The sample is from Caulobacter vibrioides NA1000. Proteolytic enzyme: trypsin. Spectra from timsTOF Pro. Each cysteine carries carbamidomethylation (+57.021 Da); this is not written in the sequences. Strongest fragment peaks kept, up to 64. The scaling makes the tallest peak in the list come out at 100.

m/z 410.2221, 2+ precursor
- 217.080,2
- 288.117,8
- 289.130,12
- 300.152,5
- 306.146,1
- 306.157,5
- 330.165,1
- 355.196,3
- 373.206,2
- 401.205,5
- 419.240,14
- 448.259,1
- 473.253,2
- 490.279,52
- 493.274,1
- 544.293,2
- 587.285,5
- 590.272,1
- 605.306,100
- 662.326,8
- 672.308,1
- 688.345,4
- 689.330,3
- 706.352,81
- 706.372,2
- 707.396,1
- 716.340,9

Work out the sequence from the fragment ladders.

The precursor ion at m/z 410.2221 carries charge 2+, so its neutral mass is 818.430 Da.

y series from the C-terminal end, starting value H2O + H+ (19.018):
y2 306.157: +287.139 = a gap (could be M + R, or T + W, in either order)
y3 419.240: +113.083 = L/I
y4 490.279: +71.039 = A
y5 605.306: +115.027 = D
y6 706.352: +101.046 = T
From the last y ion to the whole peptide (MH+): 113.08 = L/I

The b ladder begins at 1.007 (a proton) and is read from the N-terminus:
b 330.165: +329.158 = an open gap
b 401.205: +71.040 = A
How far from the last b ion to MH+ minus water? 400.22 = an open gap

Putting the steps together: LTDAL[gap 287.139]. This is not a full sequence. Read L as L or I.

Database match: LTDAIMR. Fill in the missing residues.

287.139 = MR (calculated 287.142)
Peptide mass: 818.432 Da (calculated).

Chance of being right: 99%
Peak assignments:
  217.080 internal TD
  288.117 internal TDA
  289.130 y2-NH3
  300.152 internal DAI
  306.157 y2
  330.165 b3
  373.206 a4
  401.205 b4
  419.240 y3
  473.253 y4-NH3
  490.279 y4
  605.306 y5
  688.345 y6-H2O
  689.330 y6-NH3
  706.352 y6